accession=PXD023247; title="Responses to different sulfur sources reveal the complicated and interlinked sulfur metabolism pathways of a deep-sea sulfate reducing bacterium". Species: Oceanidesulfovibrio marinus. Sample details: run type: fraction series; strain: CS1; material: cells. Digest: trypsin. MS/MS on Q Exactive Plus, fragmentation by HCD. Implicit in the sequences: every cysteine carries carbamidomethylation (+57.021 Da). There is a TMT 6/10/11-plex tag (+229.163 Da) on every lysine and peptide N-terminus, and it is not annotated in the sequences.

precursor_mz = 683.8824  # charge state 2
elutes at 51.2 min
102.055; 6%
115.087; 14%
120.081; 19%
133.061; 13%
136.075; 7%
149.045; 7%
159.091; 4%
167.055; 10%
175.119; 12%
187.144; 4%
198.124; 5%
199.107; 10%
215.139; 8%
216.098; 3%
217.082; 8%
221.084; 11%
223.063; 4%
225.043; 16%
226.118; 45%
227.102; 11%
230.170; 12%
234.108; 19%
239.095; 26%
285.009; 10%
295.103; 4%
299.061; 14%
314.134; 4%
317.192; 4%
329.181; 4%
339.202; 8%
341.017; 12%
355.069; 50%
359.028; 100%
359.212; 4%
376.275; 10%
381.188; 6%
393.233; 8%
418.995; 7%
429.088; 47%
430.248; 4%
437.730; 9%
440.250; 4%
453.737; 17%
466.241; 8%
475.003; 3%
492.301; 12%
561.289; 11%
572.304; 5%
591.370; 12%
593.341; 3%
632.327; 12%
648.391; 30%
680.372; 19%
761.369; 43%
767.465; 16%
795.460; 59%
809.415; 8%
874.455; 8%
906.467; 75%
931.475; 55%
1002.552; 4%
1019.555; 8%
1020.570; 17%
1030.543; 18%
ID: YVVGFPQLTN
Estimated confidence: 99%
Modifications: only the fixed ones
Chemical formula: C62[13C]4H100N13[15N]O17
Error: +0.5 ppm
Bonds covered: 8 of 9
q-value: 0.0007
Observed mass: 1365.750 Da
Specificity: one end was not made by the enzyme
Residues whose order the peaks leave open: P6-Q7
Ion assignments: b5 795.460, b4 648.391, imm. F 120.081, y2 234.108, b7 1020.570, a5 767.465, y1 133.061, b2 492.301, tag ion 230.170, b3 591.370, int(PQL) 339.202, y2-NH3 217.082, b1 393.233, imm. Y 136.075, y5 572.304, b7-H2O 1002.552, y3-H2O 329.181, int(PQLT) 440.250, y2-H2O 216.098